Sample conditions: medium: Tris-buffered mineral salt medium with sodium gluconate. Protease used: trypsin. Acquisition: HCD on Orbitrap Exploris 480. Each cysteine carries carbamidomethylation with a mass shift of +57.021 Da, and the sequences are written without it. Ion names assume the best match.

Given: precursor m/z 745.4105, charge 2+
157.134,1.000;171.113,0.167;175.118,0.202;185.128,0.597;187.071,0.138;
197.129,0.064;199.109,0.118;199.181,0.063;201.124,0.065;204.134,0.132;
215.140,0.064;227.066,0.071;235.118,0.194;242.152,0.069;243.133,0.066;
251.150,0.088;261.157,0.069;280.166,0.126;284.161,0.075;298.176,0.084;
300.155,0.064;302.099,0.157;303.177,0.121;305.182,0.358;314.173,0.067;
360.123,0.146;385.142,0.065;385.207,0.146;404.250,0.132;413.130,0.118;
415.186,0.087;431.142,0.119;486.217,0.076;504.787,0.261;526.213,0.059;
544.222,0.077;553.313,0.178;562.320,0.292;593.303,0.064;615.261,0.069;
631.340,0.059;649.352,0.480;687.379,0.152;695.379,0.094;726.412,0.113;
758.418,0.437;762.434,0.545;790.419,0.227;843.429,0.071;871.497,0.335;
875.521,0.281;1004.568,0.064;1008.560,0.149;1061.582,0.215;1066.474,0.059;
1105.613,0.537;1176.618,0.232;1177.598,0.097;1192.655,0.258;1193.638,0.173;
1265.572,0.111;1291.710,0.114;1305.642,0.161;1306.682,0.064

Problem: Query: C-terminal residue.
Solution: R (arginine).

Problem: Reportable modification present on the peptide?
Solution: No reportable modification.

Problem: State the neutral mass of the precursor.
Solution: Result 1488.806 Da; calc: (m/z − 1.00728) × 2.

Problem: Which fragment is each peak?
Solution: y(1) +R = 175.12; y(3) +GA = 303.18; y(7) = 687.38; y(8) +A = 758.42; y(9) +L = 871.50; y(10) +H = 1008.56; y(10)^2 = 504.79; y(11) +P = 1105.61; y(11)^2 = 553.31; y(12) +S = 1192.66; y(13) +V = 1291.71; b(2) +TP = 199.11; b(3) +V = 298.18; b(4) +S = 385.21; y(4)-NH3 = 415.19; b(3)-H2O = 280.17; b(14)-H2O^2 = 649.35; a(2) = 171.11; internal PVS = 284.16; internal LEG = 300.16; internal ALE = 314.17

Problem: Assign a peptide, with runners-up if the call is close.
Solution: TPVSPHLAAALEGAR
Conf.: almost certain, 99%

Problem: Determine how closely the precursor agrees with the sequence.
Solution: +1.1 ppm, based on a calculated m/z of 745.4097.